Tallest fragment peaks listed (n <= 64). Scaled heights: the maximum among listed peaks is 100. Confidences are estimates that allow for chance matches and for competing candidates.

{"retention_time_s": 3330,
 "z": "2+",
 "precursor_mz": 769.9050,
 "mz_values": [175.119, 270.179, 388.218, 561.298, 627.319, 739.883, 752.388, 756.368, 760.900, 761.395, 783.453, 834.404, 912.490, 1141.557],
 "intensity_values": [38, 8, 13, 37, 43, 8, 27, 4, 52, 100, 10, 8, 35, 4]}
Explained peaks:
175.12,y_1
627.32,b_6
756.37,b_7
760.90,p-H2O++
761.40,p-NH3++
783.45,y_7
912.49,y_8
1141.56,y_10
Assignment: ALGRNDELAHSSIR 90%
Molecular formula: C63H107N23O22
Calculated monoisotopic mass: 1537.7961 Da
Explained intensity: 74%
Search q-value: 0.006
Organism: Pseudomonas putida
Order taken from the database: A1-R4, N5-D6, L8-I13

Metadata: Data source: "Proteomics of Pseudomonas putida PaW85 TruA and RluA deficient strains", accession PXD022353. Species of origin: Pseudomonas putida KT2440. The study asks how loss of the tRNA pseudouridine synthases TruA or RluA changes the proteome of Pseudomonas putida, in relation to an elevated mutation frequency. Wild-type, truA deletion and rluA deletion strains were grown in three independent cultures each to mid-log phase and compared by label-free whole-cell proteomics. Conditions of this sample: strain: PaW85 (KT2440 isogenic); material: whole cells; genotype: wild type; medium: M9 glucose + casamino acids; time: mid-log phase. The peptides come from proteins digested with trypsin. The peptides were measured on LTQ Orbitrap XL.